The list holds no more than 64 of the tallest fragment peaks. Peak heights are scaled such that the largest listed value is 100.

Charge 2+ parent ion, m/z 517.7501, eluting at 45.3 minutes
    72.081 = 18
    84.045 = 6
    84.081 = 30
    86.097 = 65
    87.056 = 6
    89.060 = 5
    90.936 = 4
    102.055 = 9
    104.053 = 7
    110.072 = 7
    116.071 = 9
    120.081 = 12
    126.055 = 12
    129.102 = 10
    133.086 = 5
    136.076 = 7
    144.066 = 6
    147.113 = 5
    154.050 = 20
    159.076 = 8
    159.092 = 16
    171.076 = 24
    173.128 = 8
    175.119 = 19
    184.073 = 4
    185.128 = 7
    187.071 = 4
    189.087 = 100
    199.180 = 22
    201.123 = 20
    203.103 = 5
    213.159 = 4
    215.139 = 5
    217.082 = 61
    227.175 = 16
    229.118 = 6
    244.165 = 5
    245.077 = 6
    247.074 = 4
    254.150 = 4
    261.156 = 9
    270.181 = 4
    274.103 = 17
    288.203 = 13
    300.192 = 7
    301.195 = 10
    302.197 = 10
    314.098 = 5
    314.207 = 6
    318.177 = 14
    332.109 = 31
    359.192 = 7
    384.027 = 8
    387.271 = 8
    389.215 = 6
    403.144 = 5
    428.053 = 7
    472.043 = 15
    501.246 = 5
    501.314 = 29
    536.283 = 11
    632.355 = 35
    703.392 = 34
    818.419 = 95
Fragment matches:
175.12 y1 +R
288.20 y2 +L
387.27 y3 +V
501.31 y4 +N
632.36 y5 +M
703.39 y6 +A
818.42 y7 +D
217.08 b2 +SE
332.11 b3 +D
403.14 b4 +A
314.10 b3-H2O
189.09 a2
159.08 DA-CO internal
187.07 DA internal
213.16 VL internal
245.08 ED internal
72.08 immonium V
84.05 immonium E-H2O
86.10 immonium L/I
87.06 immonium N
102.06 immonium E
104.05 immonium M
Proposed sequence: SEDAMNVLR, very high, 99%
Chemical formula: C41H71N13O16S
Share of listed intensity explained: 58%
Cleavages seen: 7 of 8
Protein's organism: Caenorhabditis elegans
Observed mass: 1033.486 Da
Stretches of unproven order: S1-E2

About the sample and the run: The sample is from Caenorhabditis elegans. Conditions of this sample: material: whole worms; genotype: wild type; time: day 5 of adulthood; extract: diGly (K-ε-GG) peptide enrichment; treatment: vector RNAi (control). Enzymatic digestion was performed using trypsin. Mass spectrometer Q Exactive HF, fragmentation HCD.